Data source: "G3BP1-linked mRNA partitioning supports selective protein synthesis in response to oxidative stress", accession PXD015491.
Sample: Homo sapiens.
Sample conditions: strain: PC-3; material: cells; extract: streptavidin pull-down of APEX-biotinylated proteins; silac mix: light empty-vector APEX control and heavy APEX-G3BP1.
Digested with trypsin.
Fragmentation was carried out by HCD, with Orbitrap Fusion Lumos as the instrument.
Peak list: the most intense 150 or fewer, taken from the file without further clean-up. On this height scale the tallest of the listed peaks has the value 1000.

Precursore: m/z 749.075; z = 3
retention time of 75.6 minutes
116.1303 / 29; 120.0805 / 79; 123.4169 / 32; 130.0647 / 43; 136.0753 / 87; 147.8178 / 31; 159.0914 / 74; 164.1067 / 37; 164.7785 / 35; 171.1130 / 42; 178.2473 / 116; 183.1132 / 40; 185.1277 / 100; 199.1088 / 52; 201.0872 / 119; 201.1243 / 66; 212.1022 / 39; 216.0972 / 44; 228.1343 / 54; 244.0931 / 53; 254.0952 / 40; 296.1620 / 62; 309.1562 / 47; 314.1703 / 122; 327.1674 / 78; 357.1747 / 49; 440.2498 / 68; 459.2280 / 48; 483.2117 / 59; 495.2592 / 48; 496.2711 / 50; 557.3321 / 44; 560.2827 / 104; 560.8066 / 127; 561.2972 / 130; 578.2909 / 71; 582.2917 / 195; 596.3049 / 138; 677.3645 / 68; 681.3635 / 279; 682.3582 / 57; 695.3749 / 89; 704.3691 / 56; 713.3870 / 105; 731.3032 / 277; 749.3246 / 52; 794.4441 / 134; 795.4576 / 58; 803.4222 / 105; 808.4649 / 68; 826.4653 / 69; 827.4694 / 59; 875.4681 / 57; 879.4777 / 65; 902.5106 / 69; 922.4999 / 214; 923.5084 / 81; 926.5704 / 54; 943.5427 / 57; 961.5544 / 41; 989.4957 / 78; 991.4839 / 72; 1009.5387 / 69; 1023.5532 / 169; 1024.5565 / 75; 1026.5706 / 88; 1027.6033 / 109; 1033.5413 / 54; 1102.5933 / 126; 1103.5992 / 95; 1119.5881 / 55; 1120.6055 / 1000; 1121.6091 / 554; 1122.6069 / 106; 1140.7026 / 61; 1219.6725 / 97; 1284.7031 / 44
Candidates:
  EALAQTVLAEVPTQLVSYFR[Label:13C(6)15N(4)]	99%
Modified residues: a heavy SILAC label on R20; Elemental formula: C96[13C]6H163N21[15N]4O31; Theoretical neutral mass: 2244.2030 Da; Matched intensity: 63%; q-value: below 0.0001; Protein match: Copine-1 (CPNE1, Q99829); Location: 495-514; Species: Homo sapiens; Neutral mass: 2244.203 Da
Fragment annotation:
y1 185.1277
y3 495.2592
y4 582.2917
y5 681.3635
y6 794.4441
y7 922.4999
y8 1023.5532
y9 1120.6055
y9^2 560.8066
y10 1219.6725
b2 201.0872
b3 314.1703
b7 713.3870
b8 826.4653
y9-H2O 1102.5933
b3-H2O 296.1620
b6-H2O 596.3049
b7-H2O 695.3749
b8-H2O 808.4649
internal PT-CO 171.1130
internal TV-H2O 183.1132
internal PT 199.1088
internal TV 201.1243
internal PTQ-H2O 309.1562
internal PTQ 327.1674
internal PTQL 440.2498
imm F 120.0805
imm Y 136.0753
b8 isotope 827.4694
y7 isotope 923.5084
y8 isotope 1024.5565
y9-H2O isotope 1103.5992
y9 isotope 1121.6091
y9 2nd isotope 1122.6069